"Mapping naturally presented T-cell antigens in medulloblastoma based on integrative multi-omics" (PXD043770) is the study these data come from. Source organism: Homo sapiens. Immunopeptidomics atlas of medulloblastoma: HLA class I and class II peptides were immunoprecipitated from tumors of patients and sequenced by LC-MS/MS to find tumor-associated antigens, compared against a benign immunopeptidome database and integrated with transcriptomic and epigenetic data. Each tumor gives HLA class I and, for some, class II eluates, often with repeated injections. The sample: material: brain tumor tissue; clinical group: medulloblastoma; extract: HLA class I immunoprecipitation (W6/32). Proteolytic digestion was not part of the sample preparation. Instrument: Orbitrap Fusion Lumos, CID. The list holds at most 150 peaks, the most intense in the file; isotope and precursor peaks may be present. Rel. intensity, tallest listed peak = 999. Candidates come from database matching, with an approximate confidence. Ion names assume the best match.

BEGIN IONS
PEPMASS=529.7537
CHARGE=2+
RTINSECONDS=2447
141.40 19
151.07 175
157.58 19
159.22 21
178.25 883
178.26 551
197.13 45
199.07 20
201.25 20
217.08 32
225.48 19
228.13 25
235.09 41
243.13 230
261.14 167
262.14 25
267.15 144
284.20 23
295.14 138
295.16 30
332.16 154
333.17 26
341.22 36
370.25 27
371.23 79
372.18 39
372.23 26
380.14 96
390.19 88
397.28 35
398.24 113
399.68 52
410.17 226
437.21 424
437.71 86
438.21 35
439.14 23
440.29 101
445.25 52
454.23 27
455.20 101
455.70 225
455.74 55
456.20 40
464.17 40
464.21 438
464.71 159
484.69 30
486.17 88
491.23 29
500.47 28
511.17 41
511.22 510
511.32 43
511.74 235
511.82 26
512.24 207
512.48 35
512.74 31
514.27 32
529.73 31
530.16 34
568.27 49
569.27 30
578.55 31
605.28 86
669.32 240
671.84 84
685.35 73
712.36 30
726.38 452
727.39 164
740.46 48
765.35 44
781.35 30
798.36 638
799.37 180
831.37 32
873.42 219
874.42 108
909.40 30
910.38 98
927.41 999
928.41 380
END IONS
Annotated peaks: y2 261.14 | y3 390.19 | y4 491.23 | y5 605.28 | y7 831.37 | b2 228.13 | b4 454.23 | b5 568.27 | b6 669.32 | b7 798.36 | b8 927.41 | y2-18 243.13 | y3-18 372.18 | b8-18 909.40 | b8-17 910.38 | b5 iso1 569.27 | b7 iso1 799.37 | b8 iso1 928.41
Possible identities:
1. QVPENTEEL [confident, 99%]
Mods: none
Elemental formula: C44H71N11O19
Mass error: +0.1 ppm
Explained intensity: 31%
Cleavages seen: 6 of 8
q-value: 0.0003
Protein: THUMP domain-containing protein 1 (THUMPD1, Q9NXG2)
Position in protein: 308-316
Observed mass: 1057.493 Da